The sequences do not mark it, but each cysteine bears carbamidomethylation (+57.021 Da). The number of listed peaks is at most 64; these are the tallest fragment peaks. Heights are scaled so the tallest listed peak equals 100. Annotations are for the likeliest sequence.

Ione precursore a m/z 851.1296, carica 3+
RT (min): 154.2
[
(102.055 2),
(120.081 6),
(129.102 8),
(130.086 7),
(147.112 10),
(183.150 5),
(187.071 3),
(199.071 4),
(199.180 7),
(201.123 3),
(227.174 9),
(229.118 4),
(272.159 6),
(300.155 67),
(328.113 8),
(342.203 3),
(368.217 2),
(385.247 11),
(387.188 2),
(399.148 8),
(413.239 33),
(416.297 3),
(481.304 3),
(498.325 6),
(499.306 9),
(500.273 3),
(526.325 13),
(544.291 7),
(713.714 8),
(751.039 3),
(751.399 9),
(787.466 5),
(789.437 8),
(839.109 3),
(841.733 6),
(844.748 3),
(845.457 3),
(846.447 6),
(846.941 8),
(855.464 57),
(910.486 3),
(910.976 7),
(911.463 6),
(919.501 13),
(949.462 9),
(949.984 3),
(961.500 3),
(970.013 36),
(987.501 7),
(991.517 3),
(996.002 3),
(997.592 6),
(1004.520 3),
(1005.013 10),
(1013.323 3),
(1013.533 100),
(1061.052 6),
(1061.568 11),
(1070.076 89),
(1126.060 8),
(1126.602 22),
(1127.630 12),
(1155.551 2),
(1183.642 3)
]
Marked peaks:
m/z 147.112: y1 +K
m/z 416.297: y3 +RL
m/z 787.466: y6 +ELE
m/z 499.306: y8^2 +PL
m/z 855.464: y15^2
m/z 919.501: y16^2 +Q
m/z 970.013: y17^2 +T
m/z 1013.533: y18^2 +S
m/z 1070.076: y19^2 +L
m/z 187.071: b2 +AD
m/z 300.155: b3 +L
m/z 413.239: b4 +L
m/z 526.325: b5 +L
m/z 129.102: y1-H2O
m/z 130.086: y1-NH3
m/z 846.941: y15-NH3^2
m/z 910.486: y16-H2O^2
m/z 910.976: y16-NH3^2
m/z 961.500: y17-NH3^2
m/z 1004.520: y18-H2O^2
m/z 1005.013: y18-NH3^2
m/z 1061.568: y19-NH3^2
m/z 272.159: a3
m/z 385.247: a4
m/z 498.325: a5
m/z 845.457: p-NH3^3
m/z 199.180: int LL-CO
m/z 201.123: int LS
m/z 227.174: int LL
m/z 229.118: int DL
m/z 342.203: int DLL
m/z 102.055: E immonium
Suggested sequence: ADLLLSTQPGREEGSPLELERLK
Posterior probability: 99%
Elemental formula: C110H187N31O38
Mass error: +0.6 ppm
Bonds covered: 11 of 22
Protein: Amino acid transporter heavy chain SLC3A2 (SLC3A2, P08195)

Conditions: Origin (species): Homo sapiens. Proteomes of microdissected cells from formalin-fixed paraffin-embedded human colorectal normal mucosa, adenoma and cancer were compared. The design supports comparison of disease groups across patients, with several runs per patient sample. Sample details: material: colorectal tissue, microdissected cells (FFPE); clinical group: cancer. The peptides come from proteins digested with trypsin. Fragmentation = HCD.